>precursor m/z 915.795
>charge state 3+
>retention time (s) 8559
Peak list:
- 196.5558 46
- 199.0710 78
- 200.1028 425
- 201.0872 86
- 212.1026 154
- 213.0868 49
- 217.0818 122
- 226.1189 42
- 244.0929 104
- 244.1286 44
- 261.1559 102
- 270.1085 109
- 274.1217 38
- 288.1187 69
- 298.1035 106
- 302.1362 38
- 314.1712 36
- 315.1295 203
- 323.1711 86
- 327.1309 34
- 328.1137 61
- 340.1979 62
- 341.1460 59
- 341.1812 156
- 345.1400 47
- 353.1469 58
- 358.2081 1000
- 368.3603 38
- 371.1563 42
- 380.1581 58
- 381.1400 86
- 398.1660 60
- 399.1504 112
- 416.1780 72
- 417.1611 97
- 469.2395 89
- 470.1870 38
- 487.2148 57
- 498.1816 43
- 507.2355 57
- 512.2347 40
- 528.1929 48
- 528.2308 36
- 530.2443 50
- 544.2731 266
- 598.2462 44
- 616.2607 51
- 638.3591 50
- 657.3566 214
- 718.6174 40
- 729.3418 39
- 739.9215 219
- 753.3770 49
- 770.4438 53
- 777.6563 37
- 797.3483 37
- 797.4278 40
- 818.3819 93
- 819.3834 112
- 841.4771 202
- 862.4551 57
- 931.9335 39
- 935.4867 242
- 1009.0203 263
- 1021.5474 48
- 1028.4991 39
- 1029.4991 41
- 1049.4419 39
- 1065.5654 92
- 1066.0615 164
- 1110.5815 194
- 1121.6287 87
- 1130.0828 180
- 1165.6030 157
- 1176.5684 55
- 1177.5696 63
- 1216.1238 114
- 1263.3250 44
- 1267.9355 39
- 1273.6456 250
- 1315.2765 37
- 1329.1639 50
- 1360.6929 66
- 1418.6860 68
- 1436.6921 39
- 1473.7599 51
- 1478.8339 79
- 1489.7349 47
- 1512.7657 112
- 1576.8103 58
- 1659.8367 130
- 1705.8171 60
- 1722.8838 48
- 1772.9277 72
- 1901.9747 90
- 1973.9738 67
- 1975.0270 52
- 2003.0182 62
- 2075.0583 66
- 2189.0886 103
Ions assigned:
y2 +NK 261.1559
y3 +P 358.2081
y4^2+ +E 244.1286
y5 +G 544.2731
y6 +L 657.3566
y7 +I 770.4438
y8 +A 841.4771
y11 +PGD 1110.5815
y14 +VRL 1478.8339
y14^2+ 739.9215
y15^2+ +D 797.4278
y16 +E 1722.8838
y17^2+ +F 935.4867
y18^2+ +F 1009.0203
y19^2+ +L 1065.5654
y21^2+ +AE 1165.6030
y22^2+ +T 1216.1238
y23^2+ +D 1273.6456
b2 +AQ 200.1028
b3 +D 315.1295
b4 +T 416.1780
b5 +A 487.2148
b6 +E 616.2607
b7 +L 729.3418
y3-H2O 340.1979
y3-NH3 341.1812
y4-H2O 469.2395
y24-NH3^2+ 1329.1639
b3-NH3 298.1035
b4-H2O 398.1660
b4-NH3 399.1504
b5-NH3 470.1870
b6-H2O 598.2462
internal DT-H2O 199.0710
internal AE 201.0872
internal PN 212.1026
internal DT 217.0818
internal QD 244.0929
internal PGD 270.1085
internal DTA 288.1187
internal TAE 302.1362
internal AEL 314.1712
internal QDT-H2O 327.1309
internal EPN 341.1460
internal QDT 345.1400
internal DTAE 417.1611
y19^2+ isotope 1066.0615
Candidate peptides:
1. AQDTAELFFEDVRLPGDAILGEPNK	0.99
Mods: none; Calculated mass: 2744.3657 Da; Explained intensity: 66%; Cleavages seen: 18 of 24; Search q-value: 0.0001; Taxon: Sparus aurata; Order taken from the database: A1-Q2, V12-L14, P15-D17, N24-K25

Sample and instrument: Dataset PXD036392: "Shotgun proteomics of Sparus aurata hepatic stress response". Sample: Sparus aurata. Experimental condition: material: liver; trial: net handling; time: 45 days. Protease: trypsin. Mass spectrometer: Q Exactive.